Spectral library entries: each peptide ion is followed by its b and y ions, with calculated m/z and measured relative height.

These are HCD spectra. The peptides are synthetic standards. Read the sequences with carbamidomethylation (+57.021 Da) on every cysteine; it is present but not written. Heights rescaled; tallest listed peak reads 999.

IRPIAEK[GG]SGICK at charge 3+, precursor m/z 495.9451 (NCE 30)
* 147.1128 <200> y1
* 270.1924 <200> b2
* 276.1868 <40> b5²⁺
* 282.6441 <20> y5²⁺
* 307.1435 <380> y2
* 340.7081 <20> b6²⁺
* 367.2452 <10> b3
* 403.7131 <120> y6²⁺
* 420.2275 <120> y3
* 461.7771 <110> b7²⁺
* 468.2344 <40> y7²⁺
* 477.2490 <480> y4
* 480.3293 <300> b4
* 503.7529 <50> y8²⁺
* 505.2931 <40> b8²⁺
* 551.3664 <470> b5
* 564.2810 <999> y5
* 590.3458 <20> b10²⁺
* 608.8214 <90> y10²⁺
* 670.3612 <20> b11²⁺
* 680.4090 <450> b6
* 806.4189 <140> y6
* 922.5469 <20> b7
* 935.4615 <50> y7
* 1006.4986 <40> y8
* 1066.6003 <20> b9

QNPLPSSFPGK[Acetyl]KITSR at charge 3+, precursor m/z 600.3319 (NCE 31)
* 175.1190 <10> y1
* 243.1088 <80> b2
* 340.1616 <20> b3
* 363.1987 <30> y3
* 464.7823 <170> y8²⁺
* 476.2827 <30> y4
* 538.3166 <40> y9²⁺
* 581.8326 <50> y10²⁺
* 604.3777 <40> y5
* 625.3486 <80> y11²⁺
* 673.8750 <999> y12²⁺
* 730.4170 <60> y13²⁺
* 778.9434 <160> y14²⁺
* 831.5047 <30> y7
* 928.5574 <260> y8
* 1075.6259 <30> y9
* 1162.6578 <30> y10
* 1249.6899 <30> y11
* 1346.7427 <60> y12

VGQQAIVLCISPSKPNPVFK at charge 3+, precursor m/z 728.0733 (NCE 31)
* 147.1128 <280> y1
* 157.0972 <240> b2
* 197.1284 <120> y3²⁺
* 285.1557 <579> b3
* 294.1812 <579> y2
* 413.2143 <210> b4
* 484.2514 <270> b5
* 490.3024 <290> y4
* 507.2926 <130> y9²⁺
* 550.8086 <280> y10²⁺
* 597.3355 <190> b6
* 607.3506 <130> y11²⁺
* 687.3659 <490> y12²⁺
* 696.4039 <70> b7
* 701.3981 <669> y6
* 743.9080 <789> y13²⁺
* 793.4421 <839> y14²⁺
* 829.4930 <70> y7
* 849.9842 <519> y15²⁺
* 885.5027 <689> y16²⁺
* 916.5251 <130> y8
* 949.5320 <430> y17²⁺
* 1013.5778 <959> y9
* 1042.0720 <160> y19²⁺
* 1100.6099 <999> y10
* 1213.6940 <290> y11
* 1373.7246 <330> y12
* 1486.8086 <170> y13
* 1585.8771 <60> y14

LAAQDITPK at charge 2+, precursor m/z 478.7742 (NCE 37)
* 147.1128 <150> y1
* 185.1284 <589> b2
* 244.1656 <999> y2
* 256.1656 <40> b3
* 345.2133 <410> y3
* 351.1951 <10> y6²⁺
* 458.2973 <120> y4
* 499.2511 <50> b5
* 573.3243 <230> y5
* 701.3828 <130> y6
* 772.4199 <320> y7
* 843.4570 <230> y8

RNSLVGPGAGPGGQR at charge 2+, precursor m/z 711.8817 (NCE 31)
* 175.1190 <999> y1
* 271.1513 <159> b2
* 303.1775 <64> y2
* 358.1833 <170> b3
* 360.1990 <53> y3
* 398.7067 <53> y9²⁺
* 455.2487 <106> b10²⁺
* 471.2674 <255> b4
* 514.2732 <191> y5
* 570.3358 <946> b5
* 627.3573 <404> b6
* 642.3318 <74> y7
* 699.3533 <64> y8
* 724.4100 <64> b7
* 781.4315 <223> b8
* 796.4060 <404> y9
* 852.4686 <574> b9
* 853.4275 <893> y10
* 909.4901 <500> b10
* 952.4959 <436> y11
* 1063.5643 <191> b12
* 1065.5800 <149> y12
* 1120.5858 <170> b13
* 1152.6119 <298> y13
* 1248.6444 <468> b14
* 1266.6549 <680> y14

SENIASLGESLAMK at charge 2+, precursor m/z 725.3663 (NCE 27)
* 147.1128 <40> y1
* 217.0819 <190> b2
* 278.1533 <50> y2
* 331.1248 <500> b3
* 349.1904 <80> y3
* 444.2089 <210> b4
* 462.2745 <30> y4
* 515.2460 <100> b5
* 549.3065 <70> y5
* 602.2780 <40> b6
* 617.3290 <20> y12²⁺
* 678.3491 <60> y6
* 715.3621 <30> b7
* 735.3705 <529> y7
* 772.3835 <10> b8
* 848.4546 <200> y8
* 935.4866 <629> y9
* 1006.5237 <999> y10
* 1119.6078 <120> y11
* 1233.6508 <90> y12

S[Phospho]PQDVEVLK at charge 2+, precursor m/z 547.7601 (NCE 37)
* 147.1128 <999> y1
* 260.1969 <619> y2
* 265.0584 <30> b2
* 359.2653 <270> y3
* 464.2609 <400> y8²⁺
* 488.3079 <210> y4
* 587.3763 <240> y5
* 702.4033 <809> y6
* 830.4618 <310> y7
* 927.5146 <80> y8

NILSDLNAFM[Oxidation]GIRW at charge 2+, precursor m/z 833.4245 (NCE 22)
* 205.0972 <30> y1
* 228.1343 <999> b2
* 341.2183 <529> b3
* 361.1983 <869> y2
* 428.2504 <120> b4
* 474.2823 <30> y3
* 531.3038 <210> y4
* 543.2773 <150> b5
* 656.3614 <100> b6
* 663.3190 <20> y11²⁺
* 678.3392 <140> y5
* 719.8610 <260> y12²⁺
* 731.3796 <90> b13²⁺
* 770.4043 <40> b7
* 776.4030 <20> y13²⁺
* 825.4076 <220> y6
* 841.4414 <70> b8
* 896.4447 <140> y7
* 988.5098 <20> b9
* 1010.4877 <230> y8
* 1123.5717 <90> y9
* 1135.5452 <30> b10
* 1192.5667 <10> b11
* 1238.5986 <130> y10
* 1305.6508 <90> b12
* 1325.6307 <390> y11
* 1438.7147 <260> y12

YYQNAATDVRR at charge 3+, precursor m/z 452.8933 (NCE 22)
* 215.6479 <70> y3²⁺
* 327.1339 <100> b2
* 359.2037 <20> y6²⁺
* 394.7223 <40> y7²⁺
* 430.2885 <10> y3
* 451.7438 <250> y8²⁺
* 455.1925 <20> b3
* 515.7731 <999> y9²⁺
* 597.3047 <360> y10²⁺

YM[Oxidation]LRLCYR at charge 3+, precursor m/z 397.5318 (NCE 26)
* 175.1190 <30> y1
* 290.6492 <20> b4²⁺
* 311.1060 <30> b2
* 338.1823 <20> y2
* 384.2027 <110> y5²⁺
* 440.7447 <999> y6²⁺
* 498.2129 <50> y3
* 514.2625 <919> y7²⁺
* 611.2970 <80> y4

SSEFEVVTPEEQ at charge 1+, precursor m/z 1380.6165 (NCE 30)
* 147.0764 <70> y1
* 276.1190 <130> y2
* 304.1139 <90> b3
* 405.1616 <40> y3
* 451.1823 <100> b4
* 502.2144 <999> y4
* 580.2249 <240> b5
* 603.2620 <450> y5
* 679.2933 <290> b6
* 702.3304 <40> y6
* 778.3618 <80> b7
* 879.4094 <80> b8

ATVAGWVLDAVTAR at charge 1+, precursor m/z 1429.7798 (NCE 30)
* 175.1190 <140> y1
* 246.1561 <40> y2
* 517.3093 <999> y5
* 586.2984 <50> b6
* 632.3362 <40> y6
* 685.3668 <60> b7
* 913.4778 <50> b9
* 1083.5834 <40> b11

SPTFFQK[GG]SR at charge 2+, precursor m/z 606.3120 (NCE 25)
* 175.1190 <80> y1
* 185.0921 <230> b2
* 262.1510 <140> y2
* 286.1397 <190> b3
* 390.2116 <140> y5²⁺
* 433.2082 <170> b4
* 463.7458 <80> y6²⁺
* 504.2889 <270> y3
* 514.2696 <280> y7²⁺
* 562.7960 <589> y8²⁺
* 580.2766 <120> b5
* 632.3475 <569> y4
* 708.3351 <50> b6
* 779.4158 <999> y5
* 926.4843 <629> y6
* 950.4730 <60> b7
* 1027.5320 <549> y7
* 1037.5051 <40> b8

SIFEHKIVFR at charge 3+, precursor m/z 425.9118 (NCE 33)
* 175.1190 <210> y1
* 201.1234 <110> b2
* 322.1874 <130> y2
* 331.7210 <30> y5²⁺
* 400.2505 <999> y6²⁺
* 421.2558 <360> y3
* 464.7718 <110> y7²⁺
* 534.3398 <889> y4
* 538.3060 <689> y8²⁺
* 594.8480 <60> y9²⁺
* 662.4348 <859> y5
* 799.4937 <300> y6
* 928.5363 <50> y7